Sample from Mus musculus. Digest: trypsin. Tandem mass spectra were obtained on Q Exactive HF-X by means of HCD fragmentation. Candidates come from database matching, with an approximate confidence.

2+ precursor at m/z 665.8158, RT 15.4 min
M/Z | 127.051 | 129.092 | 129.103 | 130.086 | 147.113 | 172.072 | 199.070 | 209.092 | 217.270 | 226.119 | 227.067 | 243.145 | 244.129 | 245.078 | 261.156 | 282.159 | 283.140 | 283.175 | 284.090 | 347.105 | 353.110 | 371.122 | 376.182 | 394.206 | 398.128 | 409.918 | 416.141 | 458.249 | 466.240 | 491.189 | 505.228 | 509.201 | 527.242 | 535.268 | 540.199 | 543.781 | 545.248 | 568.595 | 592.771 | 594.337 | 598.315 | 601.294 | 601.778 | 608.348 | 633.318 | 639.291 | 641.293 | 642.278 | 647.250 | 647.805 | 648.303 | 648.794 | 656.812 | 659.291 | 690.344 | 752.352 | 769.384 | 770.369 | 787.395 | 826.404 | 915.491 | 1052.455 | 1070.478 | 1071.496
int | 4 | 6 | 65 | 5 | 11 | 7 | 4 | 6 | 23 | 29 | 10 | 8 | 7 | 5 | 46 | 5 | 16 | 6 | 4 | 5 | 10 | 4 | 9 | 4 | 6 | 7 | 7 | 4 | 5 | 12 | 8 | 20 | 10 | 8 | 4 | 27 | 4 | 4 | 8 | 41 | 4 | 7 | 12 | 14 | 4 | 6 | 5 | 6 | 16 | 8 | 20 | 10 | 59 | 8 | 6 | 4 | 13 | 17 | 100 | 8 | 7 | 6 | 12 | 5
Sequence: EDGNKPGKEDNK
Est. probability: 0.99
Runners-up: n/a
Precursor error: +0.7 ppm | Matched intensity: 60% | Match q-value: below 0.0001 | Protein match: Immunoglobulin G-binding protein A (spa, P38507) | Taxon: Staphylococcus aureus | Order taken from the database: G3-N4
Identified fragments:
147.113: y1+ +K
261.156: y2+ +N
376.182: y3+ +D
505.228: y4+ +E
633.318: y5+ +K
690.344: y6+ +G
787.395: y7+ +P
394.206: y7++
915.491: y8+ +K
458.249: y8++
543.781: y10++ +GN
601.294: y11++ +D
245.078: b2+ +ED
416.141: b4+ +GN
641.293: b6+ +KP
826.404: b8+ +GK
1070.478: b10+ +ED
592.771: b11++ +N
129.103: y1-H2O+
130.086: y1-NH3+
243.145: y2-H2O+
244.129: y2-NH3+
769.384: y7-H2O+
770.369: y7-NH3+
535.268: y10-NH3++
227.067: b2-H2O+
284.090: b3-H2O+
398.128: b4-H2O+
1052.455: b10-H2O+
656.812: prec-H2O++
172.072: int. GN
283.175: int. KPG